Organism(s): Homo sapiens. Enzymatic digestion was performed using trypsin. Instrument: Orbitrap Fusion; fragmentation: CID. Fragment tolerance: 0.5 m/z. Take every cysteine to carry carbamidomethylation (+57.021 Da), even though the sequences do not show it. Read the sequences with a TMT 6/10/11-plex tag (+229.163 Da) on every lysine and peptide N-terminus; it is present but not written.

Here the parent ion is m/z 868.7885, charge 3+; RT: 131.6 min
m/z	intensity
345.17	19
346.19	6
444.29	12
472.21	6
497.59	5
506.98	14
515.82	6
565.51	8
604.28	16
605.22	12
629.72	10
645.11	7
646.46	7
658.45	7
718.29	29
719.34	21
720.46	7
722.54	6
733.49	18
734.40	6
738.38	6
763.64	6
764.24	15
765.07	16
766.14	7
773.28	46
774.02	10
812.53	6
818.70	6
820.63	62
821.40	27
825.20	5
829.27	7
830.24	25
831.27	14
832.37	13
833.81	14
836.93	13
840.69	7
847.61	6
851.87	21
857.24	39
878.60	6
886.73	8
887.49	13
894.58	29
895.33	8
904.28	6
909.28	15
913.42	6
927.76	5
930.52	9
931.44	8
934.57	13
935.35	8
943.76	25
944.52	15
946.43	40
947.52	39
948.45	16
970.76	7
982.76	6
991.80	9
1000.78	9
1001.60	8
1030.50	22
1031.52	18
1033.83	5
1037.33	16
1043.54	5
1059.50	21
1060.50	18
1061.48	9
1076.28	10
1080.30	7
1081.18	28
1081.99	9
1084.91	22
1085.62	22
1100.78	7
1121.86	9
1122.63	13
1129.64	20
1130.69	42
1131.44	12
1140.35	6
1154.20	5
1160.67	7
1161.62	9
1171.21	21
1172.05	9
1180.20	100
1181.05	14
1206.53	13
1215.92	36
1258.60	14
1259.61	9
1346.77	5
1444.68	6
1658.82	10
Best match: IESSSPTVVEGQTLDLN[Deamidated]CVVAR
Match probability: 0.95
Calculated monoisotopic mass: 2603.3315 Da
Error: +4.7 ppm
Matched intensity: 45%
Observed mass: 2603.344 Da
Residues the ladder does not order: I1-E2, P6-V8, L14-D15
Peak identities:
m/z 345.17: y3
m/z 444.29: y4
m/z 472.21: b2
m/z 604.28: y5
m/z 646.46: b4
m/z 658.45: b11++
m/z 719.34: y6
m/z 720.46: y6 isotope
m/z 722.54: b12++
m/z 733.49: b5
m/z 734.40: b5 isotope
m/z 738.38: y13++
m/z 773.28: b13++
m/z 820.63: b14-H2O++
m/z 832.37: y7
m/z 913.42: b7-H2O
m/z 934.57: b16-H2O++
m/z 943.76: b16++
m/z 1030.50: b8
m/z 1031.52: b8 isotope
m/z 1043.54: y9-NH3
m/z 1060.50: y9
m/z 1061.48: y9 isotope
m/z 1081.18: b18++
m/z 1122.63: y21-H2O++
m/z 1129.64: b9
m/z 1130.69: b19++
m/z 1161.62: y10
m/z 1171.21: b20-H2O++
m/z 1180.20: b20++
m/z 1215.92: b21++
m/z 1258.60: b10
m/z 1259.61: b10 isotope
m/z 1346.77: y12